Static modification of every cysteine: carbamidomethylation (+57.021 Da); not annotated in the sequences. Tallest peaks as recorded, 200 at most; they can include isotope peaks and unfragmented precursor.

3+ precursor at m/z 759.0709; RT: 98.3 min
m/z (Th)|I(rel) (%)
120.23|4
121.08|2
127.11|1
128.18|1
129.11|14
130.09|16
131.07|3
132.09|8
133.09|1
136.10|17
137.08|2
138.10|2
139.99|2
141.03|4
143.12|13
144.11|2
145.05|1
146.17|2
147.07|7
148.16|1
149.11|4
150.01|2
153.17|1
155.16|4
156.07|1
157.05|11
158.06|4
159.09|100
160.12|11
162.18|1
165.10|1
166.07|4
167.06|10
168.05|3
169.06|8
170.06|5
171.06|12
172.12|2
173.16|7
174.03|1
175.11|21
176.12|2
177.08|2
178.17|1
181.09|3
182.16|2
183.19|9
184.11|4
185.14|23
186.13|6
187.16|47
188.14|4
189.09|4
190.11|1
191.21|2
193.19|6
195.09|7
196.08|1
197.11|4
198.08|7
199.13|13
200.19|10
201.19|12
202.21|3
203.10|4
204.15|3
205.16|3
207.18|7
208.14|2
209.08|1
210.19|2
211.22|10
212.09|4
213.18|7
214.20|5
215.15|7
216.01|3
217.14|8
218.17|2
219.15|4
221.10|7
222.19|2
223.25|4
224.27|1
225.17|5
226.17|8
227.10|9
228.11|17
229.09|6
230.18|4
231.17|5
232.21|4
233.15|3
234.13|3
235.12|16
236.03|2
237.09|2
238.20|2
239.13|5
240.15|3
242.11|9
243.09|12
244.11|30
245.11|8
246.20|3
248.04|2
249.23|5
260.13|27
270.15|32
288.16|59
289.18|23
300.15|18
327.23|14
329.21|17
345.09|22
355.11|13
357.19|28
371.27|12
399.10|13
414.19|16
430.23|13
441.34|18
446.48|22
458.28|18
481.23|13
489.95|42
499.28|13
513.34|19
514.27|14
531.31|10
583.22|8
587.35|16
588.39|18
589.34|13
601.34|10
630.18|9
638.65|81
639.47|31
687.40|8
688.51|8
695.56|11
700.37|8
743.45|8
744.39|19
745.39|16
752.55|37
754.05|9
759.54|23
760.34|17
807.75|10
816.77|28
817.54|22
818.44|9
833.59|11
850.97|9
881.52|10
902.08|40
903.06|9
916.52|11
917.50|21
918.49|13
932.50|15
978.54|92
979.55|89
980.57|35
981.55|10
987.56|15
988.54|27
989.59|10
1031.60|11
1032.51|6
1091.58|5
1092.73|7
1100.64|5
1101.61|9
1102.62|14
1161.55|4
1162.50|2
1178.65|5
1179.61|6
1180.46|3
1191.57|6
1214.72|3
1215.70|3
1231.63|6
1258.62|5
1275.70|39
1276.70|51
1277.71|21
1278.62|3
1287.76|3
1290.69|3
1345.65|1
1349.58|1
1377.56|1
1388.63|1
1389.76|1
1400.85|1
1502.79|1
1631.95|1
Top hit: SVTWGIEGGLPSIPHGVWLNR
Match confidence: secure
Monoisotopic mass: 2274.1909 Da
Mass error: -0.0 ppm
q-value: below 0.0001
Organism: Mycolicibacterium smegmatis
Precursor neutral mass: 2274.191 Da
Residues whose order the peaks leave open: S1-V2, W4-G5, G8-L10, W18-L19
Fragment annotation: 159.09 is imm(W); 978.54 is y8; 638.65 is y11 2+; 288.16 is b3; 187.16 is b2; 489.95 is y8 2+; 1275.70 is y11; 270.15 is b3-H2O; 816.77 is y15 2+; 260.13 is a3; 289.18 is y2; 175.11 is y1; 513.34 is b5-H2O; 744.39 is y6; 588.39 is y4; 441.34 is y7 2+; 531.31 is b5; 881.52 is y7; 687.40 is y5; 169.06 is b2-H2O; 1091.58 is y9; 1178.65 is y10; 1502.79 is y14

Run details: The sample under study is from Mycolicibacterium smegmatis. Sample details: material: whole cells; medium: Middlebrook 7H9; time: mid-exponential phase (OD600 0.8); genotype: nagA deletion mutant. Protease: trypsin. Spectra from Orbitrap Fusion. Low-resolution MS/MS; allow 0.5 m/z on fragment masses.